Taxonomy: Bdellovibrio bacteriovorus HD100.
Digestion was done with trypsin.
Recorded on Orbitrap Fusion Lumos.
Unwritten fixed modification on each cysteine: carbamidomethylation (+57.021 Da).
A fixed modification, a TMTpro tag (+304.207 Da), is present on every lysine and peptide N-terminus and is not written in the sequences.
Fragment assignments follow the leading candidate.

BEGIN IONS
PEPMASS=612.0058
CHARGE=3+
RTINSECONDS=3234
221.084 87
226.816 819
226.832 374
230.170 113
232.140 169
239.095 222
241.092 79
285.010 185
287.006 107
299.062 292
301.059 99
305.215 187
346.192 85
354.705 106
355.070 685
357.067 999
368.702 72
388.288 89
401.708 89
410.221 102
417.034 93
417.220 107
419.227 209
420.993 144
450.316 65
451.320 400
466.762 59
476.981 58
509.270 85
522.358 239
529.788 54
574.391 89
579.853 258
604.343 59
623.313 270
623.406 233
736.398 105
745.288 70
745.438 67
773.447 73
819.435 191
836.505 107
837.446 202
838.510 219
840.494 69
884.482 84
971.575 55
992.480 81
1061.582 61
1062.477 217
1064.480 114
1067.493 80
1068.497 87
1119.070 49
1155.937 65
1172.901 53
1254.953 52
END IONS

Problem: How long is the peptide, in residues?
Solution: 11 residues.

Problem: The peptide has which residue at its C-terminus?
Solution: K (lysine).

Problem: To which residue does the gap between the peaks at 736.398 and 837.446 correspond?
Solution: That is a gap of 101.048, so it matches threonine (T) (residue mass 101.048).

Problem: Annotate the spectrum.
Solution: cleaved tag = 305.215 | y1 = 451.320 | b2 = 509.270 | y2 = 522.358 | b3 = 623.313 | y3 = 623.406 | b4 = 736.398 | b5-CH4SO = 773.447 | b5-H2O = 819.435 | b5 = 837.446 | y5 = 884.482

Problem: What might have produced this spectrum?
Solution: GM(+15.99)NITICTTAK 99%

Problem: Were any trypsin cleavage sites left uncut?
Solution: None present.

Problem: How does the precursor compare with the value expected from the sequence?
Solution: The calculated value is m/z 612.0068, and the resulting error is -1.6 ppm.

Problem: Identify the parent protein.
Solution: Large ribosomal subunit protein uL5 (rplE, Q6MJ25), residues 151 to 161.